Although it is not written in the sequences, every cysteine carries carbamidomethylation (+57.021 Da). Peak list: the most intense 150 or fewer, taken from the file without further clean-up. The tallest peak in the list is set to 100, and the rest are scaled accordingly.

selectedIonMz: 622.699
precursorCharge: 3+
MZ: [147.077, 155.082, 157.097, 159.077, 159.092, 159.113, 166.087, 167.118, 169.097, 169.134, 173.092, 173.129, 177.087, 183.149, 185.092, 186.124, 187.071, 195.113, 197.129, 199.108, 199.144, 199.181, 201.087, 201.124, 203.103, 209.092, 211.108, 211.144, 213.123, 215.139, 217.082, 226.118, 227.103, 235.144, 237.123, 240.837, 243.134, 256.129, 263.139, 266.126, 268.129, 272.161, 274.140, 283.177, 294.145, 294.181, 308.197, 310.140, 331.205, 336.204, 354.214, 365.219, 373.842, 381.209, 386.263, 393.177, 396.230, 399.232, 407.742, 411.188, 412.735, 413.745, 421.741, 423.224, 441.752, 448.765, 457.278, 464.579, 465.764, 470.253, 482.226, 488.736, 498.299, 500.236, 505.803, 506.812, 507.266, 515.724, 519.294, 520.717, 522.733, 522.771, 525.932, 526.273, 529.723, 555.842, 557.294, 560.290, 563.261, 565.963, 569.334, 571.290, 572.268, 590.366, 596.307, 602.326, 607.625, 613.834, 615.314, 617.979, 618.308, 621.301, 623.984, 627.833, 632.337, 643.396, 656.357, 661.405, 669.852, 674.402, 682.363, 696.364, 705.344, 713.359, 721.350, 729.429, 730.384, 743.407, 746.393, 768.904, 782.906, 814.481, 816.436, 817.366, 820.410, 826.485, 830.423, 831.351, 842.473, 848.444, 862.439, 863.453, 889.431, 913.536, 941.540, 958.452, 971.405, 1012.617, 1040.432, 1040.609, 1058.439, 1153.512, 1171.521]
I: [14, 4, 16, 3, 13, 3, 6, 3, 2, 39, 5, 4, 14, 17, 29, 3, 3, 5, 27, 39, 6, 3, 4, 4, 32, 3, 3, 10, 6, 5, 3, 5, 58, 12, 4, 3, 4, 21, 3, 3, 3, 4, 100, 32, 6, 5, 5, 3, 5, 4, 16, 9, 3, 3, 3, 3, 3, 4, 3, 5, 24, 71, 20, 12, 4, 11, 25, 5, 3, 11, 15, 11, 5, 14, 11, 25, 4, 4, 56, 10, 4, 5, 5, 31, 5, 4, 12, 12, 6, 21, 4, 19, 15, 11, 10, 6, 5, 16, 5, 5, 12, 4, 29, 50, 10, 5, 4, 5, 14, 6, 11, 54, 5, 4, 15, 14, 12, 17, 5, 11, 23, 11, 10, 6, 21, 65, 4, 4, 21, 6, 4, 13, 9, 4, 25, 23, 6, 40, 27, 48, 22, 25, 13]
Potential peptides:
1. LERESKVVVPPLPGKAF (very high, 99%)
PTMs: none | Chemical formula: C87H144N22O23 | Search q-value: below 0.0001 | Protein match: Sorting nexin-3 (Snx3, O70492) | Order not fixed by the main ion series: L1-E2, E4-S5, P11-L12, P13-G14
Marked peaks:
y1+ 166.09
a2+ 215.14
y2+ 237.12
b2+ 243.13
b4-NH3++ 256.13
int. PGK 283.18
int. VPP 294.18
int. PPL 308.20
int. PGKA 354.21
y3+ 365.22
b3+ 399.23
b7-H2O++ 412.74
y8++ 413.75
b7++ 421.74
y5+ 519.29
b10++ 569.33
int. PPLPGK 590.37
b5+ 615.31
y13-NH3++ 661.41
b12++ 674.40
y7+ 729.43
b6+ 743.41
a7+ 814.48
y8+ 826.49
b7+ 842.47
b8+ 941.54
a9+ 1012.62
b9+ 1040.61

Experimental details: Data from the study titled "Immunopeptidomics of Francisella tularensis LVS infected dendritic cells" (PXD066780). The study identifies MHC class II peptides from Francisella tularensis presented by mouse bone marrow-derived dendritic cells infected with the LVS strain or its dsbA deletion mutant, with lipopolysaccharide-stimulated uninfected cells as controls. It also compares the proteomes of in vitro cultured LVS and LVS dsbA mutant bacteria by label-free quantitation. Which protease was used? None; the peptides were measured undigested. The data come from Q Exactive.